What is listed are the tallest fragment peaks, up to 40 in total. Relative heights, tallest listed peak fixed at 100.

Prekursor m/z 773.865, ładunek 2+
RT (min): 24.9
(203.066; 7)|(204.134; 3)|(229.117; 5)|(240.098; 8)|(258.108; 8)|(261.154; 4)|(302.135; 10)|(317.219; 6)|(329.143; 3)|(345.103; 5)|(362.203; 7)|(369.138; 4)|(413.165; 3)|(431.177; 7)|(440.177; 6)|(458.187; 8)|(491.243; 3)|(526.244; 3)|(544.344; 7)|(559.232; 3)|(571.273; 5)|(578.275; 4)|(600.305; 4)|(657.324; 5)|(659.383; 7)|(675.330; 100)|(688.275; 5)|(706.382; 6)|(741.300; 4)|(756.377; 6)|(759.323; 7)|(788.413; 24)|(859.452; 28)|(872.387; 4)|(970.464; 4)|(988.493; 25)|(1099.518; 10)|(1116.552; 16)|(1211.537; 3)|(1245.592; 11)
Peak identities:
* 261.154 = y2
* 362.203 = y3
* 491.243 = y4
* 578.275 = y5
* 675.330 = y6
* 788.413 = y7
* 859.452 = y8
* 988.493 = y9
* 1116.552 = y10
* 1245.592 = y11
* 203.066 = b2
* 302.135 = b3
* 431.177 = b4
* 559.232 = b5
* 688.275 = b6
* 759.323 = b7
* 872.387 = b8
* 657.324 = y6-H2O
* 1099.518 = y10-NH3
* 413.165 = b4-H2O
* 741.300 = b7-H2O
* 229.117 = internal-VE
* 240.098 = internal-EQ-H2O
* 258.108 = internal-EQ
* 329.143 = internal-QEA
* 458.187 = internal-EQEA
Candidate peptides:
- SDVEQEALPSETNK, 99%
Molecular formula: C63H103N17O28 | Theoretical neutral mass: 1545.7158 Da | Matched intensity: 82% | Bonds covered: 11 of 13 | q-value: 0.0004 | Precursor neutral mass: 1545.715 Da

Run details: Sample origin: Arabidopsis thaliana. Peptides were generated by digestion with trypsin.